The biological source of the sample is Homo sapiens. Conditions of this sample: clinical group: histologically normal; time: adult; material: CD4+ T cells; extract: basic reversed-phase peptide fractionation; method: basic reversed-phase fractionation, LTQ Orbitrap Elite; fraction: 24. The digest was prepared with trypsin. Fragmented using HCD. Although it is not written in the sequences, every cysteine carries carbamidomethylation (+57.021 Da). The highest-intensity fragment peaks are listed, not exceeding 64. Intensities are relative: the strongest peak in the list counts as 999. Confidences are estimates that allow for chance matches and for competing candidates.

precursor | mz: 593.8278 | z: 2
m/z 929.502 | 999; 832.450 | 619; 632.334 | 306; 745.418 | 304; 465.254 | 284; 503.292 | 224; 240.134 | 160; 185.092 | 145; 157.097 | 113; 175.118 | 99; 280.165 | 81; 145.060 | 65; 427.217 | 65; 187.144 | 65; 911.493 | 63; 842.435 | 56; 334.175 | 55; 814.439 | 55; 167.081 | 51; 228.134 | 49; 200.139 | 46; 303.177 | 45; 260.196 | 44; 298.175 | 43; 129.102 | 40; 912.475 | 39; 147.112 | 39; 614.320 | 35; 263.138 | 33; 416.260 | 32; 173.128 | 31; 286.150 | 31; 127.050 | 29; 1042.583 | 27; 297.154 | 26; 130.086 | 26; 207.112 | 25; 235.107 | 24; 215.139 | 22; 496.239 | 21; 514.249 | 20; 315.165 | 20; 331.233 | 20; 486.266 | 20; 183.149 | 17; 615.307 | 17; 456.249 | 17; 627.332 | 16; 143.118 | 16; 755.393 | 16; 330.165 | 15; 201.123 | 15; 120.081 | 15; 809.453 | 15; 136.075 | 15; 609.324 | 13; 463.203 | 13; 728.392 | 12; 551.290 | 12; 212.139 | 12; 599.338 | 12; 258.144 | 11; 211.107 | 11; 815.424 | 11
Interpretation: [+43.0058]-TLPSLESLQR
ID confidence: 0.99
Precursor error: +4.8 ppm; Protein: Phosphatidylinositol 3,4,5-trisphosphate 5-phosphatase 1 (INPP5D, Q92835); Observed mass: 1185.641 Da; Residues the ladder does not order: none
Peak assignments: y8 929.502, y7 832.450, y5 632.334, y6 745.418, y8++ 465.254, y4 503.292, b2-H2O 240.134, int. PS 185.092, int. PS-CO 157.097, y1 175.118, int. LPS-H2O 280.165, b1 145.060, int. PSLE 427.217, y8-H2O 911.493, y7-H2O 814.439, int. PS-H2O 167.081, y2 303.177, int. LPS 298.175, y8-NH3 912.475, y5-H2O 614.320, y3 416.260, int. SL-CO 173.128, y2-NH3 286.150, y9 1042.583, int. PSLES 514.249, y4-NH3 486.266, y5-NH3 615.307, y8-H2O++ 456.249, int. PSLESL 627.332, int. SLE 330.165, int. SL 201.123, y6-NH3 728.392, b2 258.144, y7-NH3 815.424